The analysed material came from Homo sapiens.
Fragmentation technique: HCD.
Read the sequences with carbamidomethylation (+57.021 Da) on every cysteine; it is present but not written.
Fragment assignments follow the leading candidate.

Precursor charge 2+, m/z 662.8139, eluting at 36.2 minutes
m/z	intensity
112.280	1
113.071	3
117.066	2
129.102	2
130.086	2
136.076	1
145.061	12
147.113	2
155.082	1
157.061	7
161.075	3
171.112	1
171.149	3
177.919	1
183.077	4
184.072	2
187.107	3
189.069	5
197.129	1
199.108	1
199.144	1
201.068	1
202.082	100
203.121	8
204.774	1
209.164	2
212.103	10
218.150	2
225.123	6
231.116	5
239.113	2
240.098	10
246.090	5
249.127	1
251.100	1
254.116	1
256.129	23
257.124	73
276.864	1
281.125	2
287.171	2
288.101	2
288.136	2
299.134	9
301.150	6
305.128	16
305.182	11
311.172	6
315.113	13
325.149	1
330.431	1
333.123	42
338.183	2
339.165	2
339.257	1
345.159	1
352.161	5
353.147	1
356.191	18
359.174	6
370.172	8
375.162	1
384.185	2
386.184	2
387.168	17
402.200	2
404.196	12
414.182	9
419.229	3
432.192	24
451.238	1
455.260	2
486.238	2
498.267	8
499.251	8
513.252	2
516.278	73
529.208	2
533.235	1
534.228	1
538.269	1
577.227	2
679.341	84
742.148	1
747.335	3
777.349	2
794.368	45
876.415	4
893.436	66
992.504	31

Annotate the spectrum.
117.066 = a2+ | 129.102 = y1-H2O+ | 130.086 = y1-NH3+ | 136.076 = immonium Y | 145.061 = b2+ | 147.113 = y1+ | 161.075 = int(GM-CO) | 171.149 = int(VV-CO) | 184.072 = b3-H2O+ | 189.069 = int(GM) | 199.144 = int(VV) | 202.082 = b3+ | 203.121 = int(MV-CO) | 212.103 = int(PN) | 218.150 = y2+ | 231.116 = int(MV) | 246.090 = int(GGM) | 281.125 = int(PNS-H2O) | 287.171 = y3-H2O+ | 288.136 = int(GMV) | 299.134 = int(PNS) | 305.128 = a4+ | 305.182 = y3+ | 315.113 = b4-H2O+ | 333.123 = b4+ | 345.159 = int(GGMV) | 370.172 = int(PNSA) | 402.200 = y4-NH3+ | 404.196 = a5+ | 414.182 = b5-H2O+ | 419.229 = y4+ | 432.192 = b5+ | 498.267 = y5-H2O+ | 499.251 = y5-NH3+ | 513.252 = b6-H2O+ | 516.278 = y5+ | 679.341 = y6+ | 777.349 = y7-NH3+ | 794.368 = y7+ | 876.415 = y8-NH3+ | 893.436 = y8+ | 992.504 = y9+

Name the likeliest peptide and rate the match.
SGGMVVDYPNSAK
Estimated confidence: confident, 99%